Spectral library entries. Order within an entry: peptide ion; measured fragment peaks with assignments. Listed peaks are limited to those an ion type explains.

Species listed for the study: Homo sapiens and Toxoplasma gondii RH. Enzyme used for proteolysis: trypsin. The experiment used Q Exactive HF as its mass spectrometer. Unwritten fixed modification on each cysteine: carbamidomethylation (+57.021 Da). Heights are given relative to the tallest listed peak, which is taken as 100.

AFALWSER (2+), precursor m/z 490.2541
{120.081, 25} = imm F
{159.092, 9} = imm W
{175.119, 28} = y(1)
{191.118, 10} = a(2)
{219.113, 10} = b(2)
{287.138, 4} = y(2)-NH3
{290.150, 5} = b(3)
{304.163, 7} = y(2)
{391.197, 9} = y(3)
{577.274, 48} = y(4)
{690.359, 38} = y(5)
{761.399, 100} = y(6)
Estimated probability: 99%

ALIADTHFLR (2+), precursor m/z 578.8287
{120.081, 7} = imm F
{157.134, 6} = a(2)
{175.120, 14} = y(1)
{185.129, 6} = b(2)
{486.765, 6} = y(8)++
{572.335, 6} = y(4)
{656.342, 11} = y(5)-NH3
{673.374, 68} = y(5)
{770.391, 12} = y(6)-H2O
{788.404, 26} = y(6)
{841.425, 14} = y(7)-H2O
{859.442, 100} = y(7)
{972.525, 62} = y(8)
Estimated probability: 99%